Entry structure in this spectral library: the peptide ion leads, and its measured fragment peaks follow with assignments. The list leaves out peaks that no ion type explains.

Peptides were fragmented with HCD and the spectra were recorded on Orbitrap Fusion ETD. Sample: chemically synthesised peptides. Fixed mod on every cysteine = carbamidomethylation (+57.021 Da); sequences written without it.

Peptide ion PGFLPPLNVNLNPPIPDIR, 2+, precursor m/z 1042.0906
120.081 4 immonium F
155.081 10 b2+
175.119 4 y1+
274.156 2 a3+
288.203 27 y2+
302.150 45 b3+
308.197 3 int LPP
387.239 18 a4+
415.232 11 b4+
422.241 3 int PPLN
483.256 1 y4-NH3+
484.293 5 a5+
500.282 12 y4+
512.289 6 b5+
520.278 2 int PPIPD
521.307 5 int PPLNV
710.419 2 y6+
722.420 3 b7+
786.441 2 y14++
790.453 1 y7-NH3+
807.471 34 y7+
819.438 1 b8-NH3+
826.464 4 y15-NH3++
834.975 78 y15++
835.476 100 y15++ isotope
921.517 8 y8+
935.529 2 b9+
1034.602 3 y9+
1148.646 8 y10+
1149.636 5 y10+ isotope
1247.710 4 y11+
1248.710 4 a12+
1276.700 3 b12+
1277.707 4 b12+ isotope
1361.745 3 y12+
1362.757 3 y12+ isotope
1571.880 9 y14+
1572.896 10 y14+ isotope
1651.917 1 y15-NH3+
1668.942 20 y15+
1669.947 23 y15+ isotope
Confidence in the match: 0.99

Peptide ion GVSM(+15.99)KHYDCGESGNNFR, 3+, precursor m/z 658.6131
110.071 7 immonium H
129.102 100 a2+
129.113 3 immonium R
136.076 9 immonium Y
157.097 23 b2+
175.119 8 y1+
226.119 4 b3-H2O+
244.129 3 b3+
322.188 4 y2+
347.671 3 y6++
418.221 4 y3-H2O+
436.227 3 y3+
467.709 20 b8++
550.273 9 y4+
606.589 15 y15+++
606.917 20 y15+++ isotope
607.295 33 y5+
637.279 18 parent-CH4SO+++
637.614 34 parent-CH4SO+++ isotope
638.308 8 b6-H2O+
640.760 11 b11++
652.611 4 parent-H2O+++
652.942 18 parent-NH3+++
677.310 3 y6-NH3+
694.326 73 y6+
728.289 18 y12++
792.326 14 y13++
792.840 11 y13++ isotope
823.373 17 y7+
863.376 4 y8-NH3+
877.371 40 y15-CH4SO++
877.871 48 y15-CH4SO++ isotope
880.388 29 y8+
900.369 8 b16++
909.367 38 y15++
909.870 49 y15++ isotope
934.405 4 b8+
1040.426 24 y9+
1155.449 14 y10+
1318.509 10 y11+
1455.582 4 y12+
Confidence in the match: 0.99

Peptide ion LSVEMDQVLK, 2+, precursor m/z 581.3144
101.070 3 immonium Q
102.055 4 immonium E
129.102 18 y1-H2O+
130.086 11 y1-NH3+
147.113 23 y1+
159.113 17 int SV-CO
173.128 56 a2+
183.113 8 b2-H2O+
187.107 10 int SV
201.123 61 b2+
229.118 22 int VE
260.197 12 y2+
282.182 23 b3-H2O+
316.150 4 int SVE
359.264 4 y3+
375.133 9 int MDQ
429.232 4 b4+
470.301 3 y4-NH3+
474.201 4 int MDQV
481.253 10 y8++
487.324 9 y4+
602.352 18 y5+
733.391 69 y6+
844.422 13 y7-H2O+
862.434 100 y7+
961.502 61 y8+
1048.533 69 y9+
Confidence in the match: 0.99

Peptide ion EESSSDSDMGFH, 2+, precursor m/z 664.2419
102.055 22 a1+
110.072 30 immonium H
120.081 9 immonium F
147.077 33 int SS-CO
156.077 86 y1+
157.061 23 int SS-H2O
175.071 24 int SS
231.097 88 a2+
241.082 78 b2-H2O+
259.092 39 b2+
303.145 20 y2+
328.113 49 b3-H2O+
360.166 60 y3+
377.133 8 int SSSD
439.164 7 y8-H2O++
491.208 60 y4+
606.234 31 y5+
693.267 73 y6+
808.294 81 y7+
809.286 10 y7+ isotope
877.308 14 y8-H2O+
895.320 85 y8+
982.354 46 y9+
1069.388 100 y10+
Confidence in the match: 0.99

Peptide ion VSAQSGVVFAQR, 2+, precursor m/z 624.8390
101.071 9 immonium Q
120.081 8 immonium F
131.081 3 int SA-CO
159.076 6 int SA
159.113 9 a2+
169.097 12 b2-H2O+
175.119 9 y1+
187.108 16 b2+
200.103 13 int AQ
216.098 4 int QS
240.134 16 b3-H2O+
258.144 2 b3+
287.134 10 int SAQ
303.178 5 y2+
374.168 2 int SAQS
374.214 14 y3+
386.204 6 b4+
487.265 19 y9-H2O++
487.760 5 y9-NH3++
496.265 2 y9++
512.247 5 b6-H2O+
521.283 35 y4+
522.782 2 y10-H2O++
523.277 2 y10-NH3++
530.260 6 b6+
620.352 52 y5+
629.324 2 b7+
719.422 11 y6+
776.442 58 y7+
845.470 2 y8-H2O+
863.473 100 y8+
974.508 11 y9-NH3+
991.532 24 y9+
1062.567 17 y10+
1149.605 11 y11+
Confidence in the match: 0.99